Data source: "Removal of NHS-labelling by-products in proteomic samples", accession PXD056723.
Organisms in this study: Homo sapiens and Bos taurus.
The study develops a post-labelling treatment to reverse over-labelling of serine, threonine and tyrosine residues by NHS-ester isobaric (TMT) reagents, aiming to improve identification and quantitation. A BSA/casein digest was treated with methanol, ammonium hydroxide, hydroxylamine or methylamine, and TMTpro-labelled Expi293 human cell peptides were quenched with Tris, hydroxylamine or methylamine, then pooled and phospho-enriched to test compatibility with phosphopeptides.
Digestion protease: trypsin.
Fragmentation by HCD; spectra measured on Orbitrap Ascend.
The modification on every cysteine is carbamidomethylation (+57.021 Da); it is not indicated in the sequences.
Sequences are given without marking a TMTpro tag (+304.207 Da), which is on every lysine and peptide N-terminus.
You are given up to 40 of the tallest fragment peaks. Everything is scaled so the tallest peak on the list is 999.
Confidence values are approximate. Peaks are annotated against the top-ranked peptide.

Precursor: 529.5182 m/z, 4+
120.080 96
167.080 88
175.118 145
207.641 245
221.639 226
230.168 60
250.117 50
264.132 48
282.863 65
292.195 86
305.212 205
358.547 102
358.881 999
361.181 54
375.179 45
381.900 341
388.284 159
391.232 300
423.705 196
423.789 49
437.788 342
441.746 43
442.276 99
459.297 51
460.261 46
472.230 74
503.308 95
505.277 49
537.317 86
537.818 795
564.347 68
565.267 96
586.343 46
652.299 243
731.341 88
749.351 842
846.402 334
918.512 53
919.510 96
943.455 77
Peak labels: 175.118 y1 | 361.181 y3 | 565.267 y5 | 652.299 y6 | 749.351 y7 | 375.179 y7^2 | 846.402 y8 | 423.705 y8^2 | 943.455 y9 | 472.230 y9^2 | 221.639 b1^2 | 437.788 b2^2 | 292.195 b2^3 | 503.308 b3^2 | 731.341 y7-H2O | 537.818 b4-H3PO4^2 | 586.343 b5-H3PO4^2 | 564.347 int KM | 120.080 imm F | 305.212 intact tag
Putative peptide: HKMS(ph)PPPSGFGER, high
PTMs: phosphorylation on S4
Calculated monoisotopic mass: 2114.0629 Da
Precursor mass error: -9.1 ppm
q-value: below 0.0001
From protein: Isoform 2 of Ribonucleoprotein PTB-binding 1 (RAVER1, Q8IY67-2)
Residues: 614-626
Organism: Homo sapiens
Measured neutral mass: 2114.044 Da